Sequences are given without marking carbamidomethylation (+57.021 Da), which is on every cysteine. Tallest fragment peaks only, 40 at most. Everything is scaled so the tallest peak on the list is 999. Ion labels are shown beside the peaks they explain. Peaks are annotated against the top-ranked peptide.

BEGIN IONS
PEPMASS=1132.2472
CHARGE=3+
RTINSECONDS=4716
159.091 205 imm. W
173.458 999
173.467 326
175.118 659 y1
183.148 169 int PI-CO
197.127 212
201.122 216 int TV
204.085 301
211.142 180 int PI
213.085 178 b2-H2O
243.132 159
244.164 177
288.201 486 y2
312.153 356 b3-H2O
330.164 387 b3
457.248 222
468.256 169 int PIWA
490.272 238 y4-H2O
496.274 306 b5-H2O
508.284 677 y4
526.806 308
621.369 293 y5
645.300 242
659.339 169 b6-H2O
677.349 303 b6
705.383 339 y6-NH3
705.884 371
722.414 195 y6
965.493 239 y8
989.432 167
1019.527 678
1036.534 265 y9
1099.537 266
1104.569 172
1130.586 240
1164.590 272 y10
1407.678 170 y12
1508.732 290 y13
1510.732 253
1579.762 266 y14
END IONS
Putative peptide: ETVIAYEPIWAIGTGLTATNEQANETIGYIR (90%)
Calculated mass: 3393.7093 Da
Matched intensity: 58%
Bond coverage: 13 of 30
Observed mass: 3393.720 Da

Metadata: Experimental condition: organism: mouse gut microbiome with Escherichia coli spike-in; material: feces peptides spiked with E. coli peptides; treatment: 13C-labeled E. coli peptide spike-in; dose: 50 atom% 13C. Enzyme used for proteolysis: trypsin. Fragmentation: HCD; instrument: Orbitrap Fusion.